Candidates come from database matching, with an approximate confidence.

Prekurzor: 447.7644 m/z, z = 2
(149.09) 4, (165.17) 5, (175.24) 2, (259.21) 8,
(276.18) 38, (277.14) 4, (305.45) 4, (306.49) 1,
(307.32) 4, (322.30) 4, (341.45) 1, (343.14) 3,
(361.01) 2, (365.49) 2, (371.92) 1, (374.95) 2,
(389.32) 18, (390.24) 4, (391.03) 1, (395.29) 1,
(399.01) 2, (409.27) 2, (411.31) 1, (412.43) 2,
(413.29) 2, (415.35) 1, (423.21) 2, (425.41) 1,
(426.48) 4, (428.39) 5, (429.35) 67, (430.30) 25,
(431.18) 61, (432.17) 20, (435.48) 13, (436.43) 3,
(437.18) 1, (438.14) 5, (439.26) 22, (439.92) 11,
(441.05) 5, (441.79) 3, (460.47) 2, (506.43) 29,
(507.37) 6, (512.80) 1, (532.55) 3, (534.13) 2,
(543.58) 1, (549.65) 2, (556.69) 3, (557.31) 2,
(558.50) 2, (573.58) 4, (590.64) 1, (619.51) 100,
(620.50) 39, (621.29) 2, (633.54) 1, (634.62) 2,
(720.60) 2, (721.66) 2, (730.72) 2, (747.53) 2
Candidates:
- FQLALFR [almost certain]
PTMs: none
Elemental formula: C44H67N11O9
Matched intensity: 46%
Bonds covered: 5 of 6
Order not fixed by the main ion series: F6-R7
Interpreted peaks: b2-NH3 = 259.21, b2 = 276.18, y2 = 322.30, b3 = 389.32, b3 13C = 390.24, y3 = 435.48, y3 13C = 436.43, y4 = 506.43, y4 13C = 507.37, b5 = 573.58, y5 = 619.51, y5 13C = 620.50, y6 = 747.53

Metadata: Organism: Selaginella moellendorffii. Sample details: run type: fraction series; material: green tissue; extract: native protein extract, size exclusion chromatography; fraction: SEC fraction 20. The peptides result from digestion with trypsin. Mass spectrometer: Orbitrap Fusion Lumos. Expect fragment mass errors of up to 0.5 m/z.